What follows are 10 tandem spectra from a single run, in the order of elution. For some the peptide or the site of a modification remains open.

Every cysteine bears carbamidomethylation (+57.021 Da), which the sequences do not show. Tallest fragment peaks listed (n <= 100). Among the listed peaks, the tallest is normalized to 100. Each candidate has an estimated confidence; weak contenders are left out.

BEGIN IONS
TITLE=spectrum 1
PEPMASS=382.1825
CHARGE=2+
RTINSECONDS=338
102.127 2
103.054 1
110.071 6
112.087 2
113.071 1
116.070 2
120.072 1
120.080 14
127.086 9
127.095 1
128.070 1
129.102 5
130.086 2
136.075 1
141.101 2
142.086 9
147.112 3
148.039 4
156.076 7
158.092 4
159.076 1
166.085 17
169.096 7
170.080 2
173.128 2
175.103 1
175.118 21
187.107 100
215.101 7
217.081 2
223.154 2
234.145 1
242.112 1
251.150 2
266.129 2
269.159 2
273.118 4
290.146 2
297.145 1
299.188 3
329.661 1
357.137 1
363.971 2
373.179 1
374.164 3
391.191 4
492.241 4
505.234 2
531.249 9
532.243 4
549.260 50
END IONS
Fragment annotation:
112.087 → immonium R-NH3
158.092 → y1-NH3
159.076 → internal GT
175.118 → y1
187.107 → a2
215.101 → b2
217.081 → internal TD
266.129 → y5-H2O++
273.118 → y2-NH3
290.146 → y2
373.179 → b4
374.164 → y3-NH3
391.191 → y3
492.241 → y4
531.249 → y5-H2O
532.243 → y5-NH3
549.260 → y5
Suggested sequence: DVGTTDR
Probability correct: 85%

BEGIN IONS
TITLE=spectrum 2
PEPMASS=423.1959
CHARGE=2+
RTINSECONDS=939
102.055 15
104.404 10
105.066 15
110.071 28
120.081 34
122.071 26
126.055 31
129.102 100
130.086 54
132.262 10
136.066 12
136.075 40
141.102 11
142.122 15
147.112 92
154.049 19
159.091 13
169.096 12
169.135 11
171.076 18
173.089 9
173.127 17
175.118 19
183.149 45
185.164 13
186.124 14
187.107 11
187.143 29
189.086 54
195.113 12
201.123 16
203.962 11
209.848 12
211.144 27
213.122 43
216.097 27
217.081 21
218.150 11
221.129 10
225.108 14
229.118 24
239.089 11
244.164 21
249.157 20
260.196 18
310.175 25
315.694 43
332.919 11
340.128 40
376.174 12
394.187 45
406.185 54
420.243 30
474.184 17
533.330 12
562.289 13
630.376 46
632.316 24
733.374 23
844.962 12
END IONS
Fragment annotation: no ion series assigned
Suggested sequence: not identified

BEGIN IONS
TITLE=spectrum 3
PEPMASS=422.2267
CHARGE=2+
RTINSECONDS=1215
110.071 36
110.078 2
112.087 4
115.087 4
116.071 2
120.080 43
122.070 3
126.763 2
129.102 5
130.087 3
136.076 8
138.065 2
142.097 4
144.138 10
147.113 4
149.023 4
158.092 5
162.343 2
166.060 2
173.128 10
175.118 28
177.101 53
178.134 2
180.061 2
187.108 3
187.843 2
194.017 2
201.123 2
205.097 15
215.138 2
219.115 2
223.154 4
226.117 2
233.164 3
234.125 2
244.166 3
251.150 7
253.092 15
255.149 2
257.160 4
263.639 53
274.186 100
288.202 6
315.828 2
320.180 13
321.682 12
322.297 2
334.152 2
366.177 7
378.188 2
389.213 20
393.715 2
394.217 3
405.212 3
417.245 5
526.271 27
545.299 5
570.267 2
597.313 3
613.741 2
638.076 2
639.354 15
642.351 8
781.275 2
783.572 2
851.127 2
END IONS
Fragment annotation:
110.071 → immonium H
112.087 → immonium R-NH3
120.080 → immonium F
158.092 → y1-NH3
175.118 → y1
177.101 → a2
205.097 → b2
219.115 → b4-H2O++
223.154 → internal LH-CO
251.150 → internal LH
253.092 → internal HD
257.160 → y2-NH3
263.639 → y4++
274.186 → y2
320.180 → y5++
366.177 → internal LHD
389.213 → y3
393.715 → y6++
526.271 → y4
570.267 → b5
639.354 → y5
Suggested sequence: GFLHDVR
Probability correct: 95%

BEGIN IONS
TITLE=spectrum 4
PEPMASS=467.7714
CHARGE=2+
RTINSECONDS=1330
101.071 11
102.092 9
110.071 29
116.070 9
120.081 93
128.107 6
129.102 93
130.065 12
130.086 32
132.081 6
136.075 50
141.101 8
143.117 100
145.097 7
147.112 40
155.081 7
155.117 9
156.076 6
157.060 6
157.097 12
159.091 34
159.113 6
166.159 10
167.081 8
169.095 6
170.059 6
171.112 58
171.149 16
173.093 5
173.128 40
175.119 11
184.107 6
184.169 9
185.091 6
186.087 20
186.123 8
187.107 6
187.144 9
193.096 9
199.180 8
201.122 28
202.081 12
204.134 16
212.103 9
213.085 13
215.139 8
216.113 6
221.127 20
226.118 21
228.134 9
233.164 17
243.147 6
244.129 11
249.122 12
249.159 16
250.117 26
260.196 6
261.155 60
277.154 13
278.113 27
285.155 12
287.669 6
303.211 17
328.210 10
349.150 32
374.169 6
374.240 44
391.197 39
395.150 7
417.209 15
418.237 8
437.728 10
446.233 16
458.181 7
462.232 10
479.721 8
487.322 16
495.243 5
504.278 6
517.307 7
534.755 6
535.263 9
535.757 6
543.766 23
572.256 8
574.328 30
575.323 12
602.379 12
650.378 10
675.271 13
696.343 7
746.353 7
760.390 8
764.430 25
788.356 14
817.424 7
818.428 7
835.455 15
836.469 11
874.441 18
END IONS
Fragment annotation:
129.102 → y1-H2O
130.086 → y1-NH3
136.075 → immonium Y
143.117 → a2
147.112 → y1
171.112 → b2
244.129 → y2-NH3
261.155 → y2
285.155 → b3
349.150 → internal ANY
374.240 → y3
391.197 → internal NYI
418.237 → y7++
462.232 → internal ANYI
487.322 → y4
504.278 → internal NYIL
650.378 → y5
764.430 → y6
818.428 → y7-NH3
835.455 → y7
Suggested sequence: VANYILNK
Probability correct: 98%

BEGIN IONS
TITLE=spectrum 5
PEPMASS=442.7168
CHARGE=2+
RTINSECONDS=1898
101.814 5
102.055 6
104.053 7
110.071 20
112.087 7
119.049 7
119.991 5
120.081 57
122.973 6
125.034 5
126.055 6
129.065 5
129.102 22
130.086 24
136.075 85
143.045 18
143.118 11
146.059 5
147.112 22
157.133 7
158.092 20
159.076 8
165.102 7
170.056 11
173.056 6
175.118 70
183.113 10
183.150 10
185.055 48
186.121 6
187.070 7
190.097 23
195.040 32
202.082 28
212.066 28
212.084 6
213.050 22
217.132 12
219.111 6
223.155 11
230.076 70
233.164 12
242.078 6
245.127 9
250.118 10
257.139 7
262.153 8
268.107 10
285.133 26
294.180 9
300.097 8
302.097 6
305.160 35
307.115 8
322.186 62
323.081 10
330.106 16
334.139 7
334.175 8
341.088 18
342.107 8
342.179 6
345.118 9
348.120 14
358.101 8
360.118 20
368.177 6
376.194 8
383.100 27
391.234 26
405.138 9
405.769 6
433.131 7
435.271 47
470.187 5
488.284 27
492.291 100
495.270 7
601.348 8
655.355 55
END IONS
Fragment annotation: no ion series assigned
Suggested sequence: unknown

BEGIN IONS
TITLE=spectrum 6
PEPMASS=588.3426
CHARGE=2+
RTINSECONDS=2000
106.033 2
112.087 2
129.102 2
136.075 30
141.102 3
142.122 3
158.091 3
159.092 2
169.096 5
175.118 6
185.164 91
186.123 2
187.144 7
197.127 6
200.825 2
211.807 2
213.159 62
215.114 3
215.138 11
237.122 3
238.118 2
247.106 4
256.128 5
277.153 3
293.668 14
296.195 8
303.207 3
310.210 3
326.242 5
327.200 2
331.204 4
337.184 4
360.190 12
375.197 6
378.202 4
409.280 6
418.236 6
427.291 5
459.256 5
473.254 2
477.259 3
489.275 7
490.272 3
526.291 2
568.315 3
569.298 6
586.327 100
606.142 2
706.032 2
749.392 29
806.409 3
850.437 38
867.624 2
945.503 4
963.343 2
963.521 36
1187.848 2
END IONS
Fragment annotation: no ion series assigned
Suggested sequence: unassigned

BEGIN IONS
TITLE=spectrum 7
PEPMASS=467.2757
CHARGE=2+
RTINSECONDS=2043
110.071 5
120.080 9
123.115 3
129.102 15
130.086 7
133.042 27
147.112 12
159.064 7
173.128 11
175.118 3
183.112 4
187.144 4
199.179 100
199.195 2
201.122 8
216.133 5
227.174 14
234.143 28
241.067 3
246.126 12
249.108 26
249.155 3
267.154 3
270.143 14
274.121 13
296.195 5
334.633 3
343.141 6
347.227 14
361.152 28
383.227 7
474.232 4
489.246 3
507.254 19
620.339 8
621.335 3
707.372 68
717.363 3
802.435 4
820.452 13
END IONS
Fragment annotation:
129.102 → y1-H2O
130.086 → y1-NH3
133.042 → immonium C(cam)
147.112 → y1
173.128 → internal LS-CO
183.112 → internal LS-H2O
199.179 → a2
201.122 → internal LS
216.133 → y2-H2O
227.174 → b2
234.143 → y2
246.126 → internal LC-CO
274.121 → internal LC
296.195 → b3-H2O
343.141 → internal SLC-H2O
347.227 → y3
361.152 → internal SLC
474.232 → internal LSLC
489.246 → y4-H2O
507.254 → y4
620.339 → y5
707.372 → y6
802.435 → y7-H2O
820.452 → y7
Suggested sequence: LLSLCLSK
Probability correct: 99%

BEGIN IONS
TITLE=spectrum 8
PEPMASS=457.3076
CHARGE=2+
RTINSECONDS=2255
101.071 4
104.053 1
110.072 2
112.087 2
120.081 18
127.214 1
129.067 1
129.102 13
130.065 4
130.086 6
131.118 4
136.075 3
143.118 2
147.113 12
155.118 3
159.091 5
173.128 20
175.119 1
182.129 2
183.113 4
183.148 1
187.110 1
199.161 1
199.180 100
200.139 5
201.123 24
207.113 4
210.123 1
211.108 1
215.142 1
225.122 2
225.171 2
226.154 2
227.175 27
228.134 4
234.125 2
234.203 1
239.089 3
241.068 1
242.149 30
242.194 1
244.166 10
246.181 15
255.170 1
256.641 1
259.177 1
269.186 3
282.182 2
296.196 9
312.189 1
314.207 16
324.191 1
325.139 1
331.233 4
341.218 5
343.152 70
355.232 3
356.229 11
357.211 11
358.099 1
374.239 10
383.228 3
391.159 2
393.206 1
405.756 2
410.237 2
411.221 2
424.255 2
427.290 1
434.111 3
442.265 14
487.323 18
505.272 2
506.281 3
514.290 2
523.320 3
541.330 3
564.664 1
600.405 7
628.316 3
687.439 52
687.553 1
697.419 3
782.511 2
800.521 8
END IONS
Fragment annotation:
112.087 → immonium R-NH3
175.119 → y1
199.180 → a2
227.175 → b2
296.196 → b3-H2O
314.207 → b3
427.290 → b4
487.323 → y3
600.405 → y4
687.439 → y5
782.511 → y6-H2O
800.521 → y6
Suggested sequence: LLSLRRR
Probability correct: 30%
Lower-ranked matches: LISLRRR, 30%
Leucine and isoleucine cannot be told apart here.

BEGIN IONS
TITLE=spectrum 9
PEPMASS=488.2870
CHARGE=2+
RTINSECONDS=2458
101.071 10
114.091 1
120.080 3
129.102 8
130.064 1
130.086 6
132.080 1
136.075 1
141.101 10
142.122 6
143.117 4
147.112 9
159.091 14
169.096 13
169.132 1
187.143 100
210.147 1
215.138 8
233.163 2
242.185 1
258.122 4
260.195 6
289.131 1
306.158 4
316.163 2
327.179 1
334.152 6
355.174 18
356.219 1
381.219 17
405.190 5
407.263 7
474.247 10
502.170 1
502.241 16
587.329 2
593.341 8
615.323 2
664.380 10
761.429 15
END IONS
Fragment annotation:
120.080 → immonium F
129.102 → y1-H2O
130.086 → y1-NH3
141.101 → internal PA-CO
147.112 → y1
159.091 → immonium W
169.096 → internal PA
187.143 → a2
215.138 → b2
242.185 → y2-H2O
258.122 → internal AW
260.195 → y2
306.158 → internal WF-CO
334.152 → internal WF
355.174 → internal PAW
381.219 → y6++
405.190 → internal AWF
407.263 → y3
502.241 → internal PAWF
593.341 → y4
615.323 → internal PAWFI
664.380 → y5
761.429 → y6
Suggested sequence: TIPAWFIK
Probability correct: 95%

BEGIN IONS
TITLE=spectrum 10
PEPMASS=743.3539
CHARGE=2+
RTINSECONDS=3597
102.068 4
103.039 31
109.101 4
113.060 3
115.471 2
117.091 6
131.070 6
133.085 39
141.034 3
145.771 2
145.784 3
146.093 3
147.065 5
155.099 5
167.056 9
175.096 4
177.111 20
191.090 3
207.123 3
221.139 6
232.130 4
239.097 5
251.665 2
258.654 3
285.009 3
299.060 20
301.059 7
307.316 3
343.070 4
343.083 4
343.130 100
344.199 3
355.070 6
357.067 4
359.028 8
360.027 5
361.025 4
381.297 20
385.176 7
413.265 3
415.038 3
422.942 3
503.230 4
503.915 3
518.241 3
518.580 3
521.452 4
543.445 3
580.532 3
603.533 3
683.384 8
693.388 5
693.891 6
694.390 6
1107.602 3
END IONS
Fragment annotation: no ion series assigned
Suggested sequence: none found

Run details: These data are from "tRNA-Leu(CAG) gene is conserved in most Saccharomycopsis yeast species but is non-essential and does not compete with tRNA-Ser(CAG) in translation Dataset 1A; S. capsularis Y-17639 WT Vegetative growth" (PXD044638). The sample originates from Saccharomycopsis capsularis. The study tests whether the conserved tRNA-Leu(CAG) gene in Saccharomycopsis yeasts leads to leucine translation of CUG codons, which are normally read as serine. This dataset holds proteomics of wild-type S. capsularis grown vegetatively on YPD agar, measured as whole cell lysates or pseudo-fractions. Sample conditions: strain: NRRL Y-17639; genotype: wild type; material: cells; medium: YPD agar; time: vegetative growth, 3 days. The protease here was trypsin. Fragmentation was carried out by HCD, with Q Exactive as the instrument.